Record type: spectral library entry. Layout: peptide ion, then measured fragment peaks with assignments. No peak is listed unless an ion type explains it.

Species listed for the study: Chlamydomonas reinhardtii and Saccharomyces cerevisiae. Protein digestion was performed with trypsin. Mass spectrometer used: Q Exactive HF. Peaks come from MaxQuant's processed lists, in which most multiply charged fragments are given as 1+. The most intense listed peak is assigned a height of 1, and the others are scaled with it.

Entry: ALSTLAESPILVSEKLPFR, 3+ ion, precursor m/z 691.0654
157.134: 0.49 = a2
161.092: 0.04 = internal-ST-CO
171.076: 0.08 = internal-ST-H2O
173.092: 0.03 = internal-AE-CO
175.119: 0.08 = y1
183.150: 0.10 = internal-PI-CO
185.129: 0.34 = b2
187.144: 0.08 = internal-TL-CO
189.087: 0.05 = internal-ST
197.129: 0.03 = internal-TL-H2O
201.088: 0.06 = internal-AE
201.123: 0.05 = internal-LS
211.144: 0.09 = internal-PI
215.139: 0.05 = internal-TL
254.150: 0.07 = b3-H2O
272.162: 0.04 = b3
284.160: 0.20 = internal-LST-H2O
288.118: 0.05 = internal-AES
298.176: 0.07 = internal-SPI
302.172: 0.06 = internal-LST
324.228: 0.10 = internal-PIL
355.198: 0.15 = b4-H2O
373.208: 0.09 = b4
411.263: 0.06 = internal-SPIL
419.240: 0.26 = y3
468.279: 0.03 = b5-H2O
510.331: 0.04 = internal-PILVS
532.325: 0.15 = y4
660.420: 0.14 = y5
748.932: 0.04 = y13-H2O²⁺
789.461: 0.10 = y6
876.494: 0.75 = y7
944.033: 0.03 = y17²⁺
975.561: 0.56 = y8
1088.646: 0.53 = y9
1201.726: 0.07 = y10
1298.783: 1.00 = y11
1367.799: 0.04 = y12-H2O
1385.816: 0.49 = y12
1514.859: 0.25 = y13
1585.896: 0.46 = y14
1698.980: 0.12 = y15
Confidence: very strong

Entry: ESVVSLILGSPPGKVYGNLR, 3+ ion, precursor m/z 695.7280
199.073: 0.07 = b2-H2O
217.082: 0.07 = b2
298.140: 0.15 = b3-H2O
314.205: 0.09 = internal-SLI
316.151: 0.05 = b3
622.331: 0.05 = y5
735.928: 0.10 = y14²⁺
906.515: 0.05 = y8
1003.566: 0.26 = y9
1100.622: 1.00 = y10
1226.665: 0.06 = y12-H2O
1244.676: 0.33 = y12
1357.758: 0.34 = y13
1670.956: 0.22 = y16
Confidence: very strong

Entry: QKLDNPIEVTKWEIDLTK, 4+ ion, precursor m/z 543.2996
173.128: 0.11 = internal-VT-CO
183.114: 0.10 = internal-VT-H2O
183.149: 0.31 = internal-PI-CO
201.124: 0.36 = internal-VT
211.145: 0.08 = internal-PI
215.141: 0.05 = internal-LT
229.119: 0.16 = internal-LD
230.150: 0.37 = y2-H2O
239.151: 0.06 = b2-H2O
240.134: 0.06 = b2-NH3
243.136: 0.08 = b4²⁺
248.161: 0.25 = y2
339.682: 0.15 = b6-H2O²⁺
361.244: 0.25 = y3
467.260: 0.07 = b4-H2O
468.246: 0.14 = b4-NH3
476.272: 0.22 = y4
485.277: 0.11 = b4
567.312: 0.10 = y9²⁺
581.307: 0.16 = b5-H2O
582.290: 0.51 = b5-NH3
589.355: 0.18 = y5
599.315: 0.51 = b5
672.362: 0.26 = y11-H2O²⁺
679.350: 0.11 = b6-NH3
696.365: 0.24 = b6
718.402: 0.35 = y6
886.470: 0.17 = y7-H2O
904.477: 1.00 = y7
920.495: 0.07 = b8-H2O
1032.571: 0.22 = y8
1133.624: 0.22 = y9
1232.679: 0.10 = y10
1361.731: 0.65 = y11
1474.822: 0.06 = y12
Confidence: very strong

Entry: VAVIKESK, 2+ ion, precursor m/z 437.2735
72.081: 1.00 = Imm-V
84.045: 0.09 = Imm-E-H2O
84.081: 0.23 = Imm-K-NH3
86.097: 0.28 = Imm-L/I
102.055: 0.18 = Imm-E
129.102: 0.49 = y1-H2O
130.087: 0.12 = y1-NH3
143.118: 0.72 = a2
147.113: 0.19 = y1
171.113: 0.70 = b2
185.165: 0.12 = internal-VI-CO
213.160: 0.04 = internal-VI
216.135: 0.04 = y2-H2O
234.145: 0.23 = y2
242.186: 0.05 = a3
270.180: 0.16 = b3
284.198: 0.03 = internal-AVI
302.687: 0.03 = y5²⁺
345.177: 0.12 = y3-H2O
363.186: 0.15 = y3
371.229: 0.05 = internal-IKE
470.298: 0.05 = internal-VIKE
473.273: 0.04 = y4-H2O
491.282: 0.30 = y4
586.354: 0.03 = y5-H2O
604.366: 0.36 = y5
703.432: 0.51 = y6
774.471: 0.49 = y7
Confidence: very strong